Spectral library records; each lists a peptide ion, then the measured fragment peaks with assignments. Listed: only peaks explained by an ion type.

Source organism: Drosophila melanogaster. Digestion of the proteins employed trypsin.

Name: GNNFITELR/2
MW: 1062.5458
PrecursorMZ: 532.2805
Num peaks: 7
120.081 100 F immonium
158.093 14 y1-NH3
175.119 59 y1
288.203 28 y2
518.296 42 y4
631.379 39 y5
778.445 14 y6
Estimated probability: 99%